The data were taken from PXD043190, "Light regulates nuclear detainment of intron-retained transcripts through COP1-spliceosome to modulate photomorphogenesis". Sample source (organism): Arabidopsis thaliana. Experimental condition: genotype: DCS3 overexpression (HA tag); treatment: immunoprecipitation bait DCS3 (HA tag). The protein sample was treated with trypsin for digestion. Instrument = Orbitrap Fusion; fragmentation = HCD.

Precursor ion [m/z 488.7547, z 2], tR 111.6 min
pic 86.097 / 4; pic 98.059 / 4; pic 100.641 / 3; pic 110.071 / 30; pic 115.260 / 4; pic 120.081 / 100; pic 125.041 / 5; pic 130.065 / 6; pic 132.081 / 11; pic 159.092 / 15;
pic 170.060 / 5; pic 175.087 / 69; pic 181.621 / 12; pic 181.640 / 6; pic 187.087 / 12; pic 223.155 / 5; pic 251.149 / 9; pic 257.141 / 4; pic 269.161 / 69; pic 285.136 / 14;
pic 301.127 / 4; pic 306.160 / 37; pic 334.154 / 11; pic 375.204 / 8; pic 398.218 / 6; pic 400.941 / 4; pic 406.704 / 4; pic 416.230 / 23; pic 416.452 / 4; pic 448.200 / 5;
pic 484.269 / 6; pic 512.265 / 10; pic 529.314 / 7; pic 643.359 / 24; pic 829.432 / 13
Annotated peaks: 269.161 y2 | 416.230 y3 | 529.314 y4 | 643.359 y5 | 829.432 y6 | 334.154 b2 | 448.200 b3 | 251.149 y2-H2O | 398.218 y3-H2O | 406.704 y6-NH3(2+) | 306.160 a2 | 257.141 int. FH-CO | 285.136 int. FH | 375.204 int. NLF | 512.265 int. NLFH | 86.097 immonium L/I | 110.071 immonium H | 120.081 immonium F | 159.092 immonium W
Peptide: FWNLFHL
Probability: 75%
Also possible: FWNIFHL [20%]
Mass alone cannot separate the I and L versions.